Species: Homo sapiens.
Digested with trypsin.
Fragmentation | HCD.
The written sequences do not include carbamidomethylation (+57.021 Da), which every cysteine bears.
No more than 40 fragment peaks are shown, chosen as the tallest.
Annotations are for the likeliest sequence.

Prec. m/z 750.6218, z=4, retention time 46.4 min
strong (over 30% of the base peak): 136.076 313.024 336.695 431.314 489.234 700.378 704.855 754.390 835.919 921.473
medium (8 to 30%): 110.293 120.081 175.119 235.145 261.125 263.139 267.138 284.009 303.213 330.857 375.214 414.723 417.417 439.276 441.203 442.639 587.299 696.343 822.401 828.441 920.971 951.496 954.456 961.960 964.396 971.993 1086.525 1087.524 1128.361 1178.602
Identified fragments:
y(2) +RK	303.213
y(3) +K	431.314
y(10)	1178.602
y(12) 2+ +TE	704.855
y(13) 2+ +V	754.390
y(14) 2+ +Y	835.919
y(16) 2+ +GL	920.971
y(19) 2+ +DDT	1086.525
b(3) +AFR	375.214
b(5) +DP	587.299
b(6) +L	700.378
b(7) +Q	828.441
b(7) 2+	414.723
y(12)-NH3 2+	696.343
internal YV-CO	235.145
internal YV	263.139
immonium F	120.081
immonium Y	136.076
y(16) 2+ iso1	921.473
Assignment: AFRDPLQDDTGLYVTEEVTSSEDKRK (0.90)
Chemical formula: C128H203N35O48 | Monoisotopic mass: 2998.4520 Da | Error: +2.0 ppm | Organism: Homo sapiens | Precursor neutral mass: 2998.458 Da | Order taken from the database: A1-R3, D4-P5, D8-T10, G11-L12, T15-E16, E17-D23, R25-K26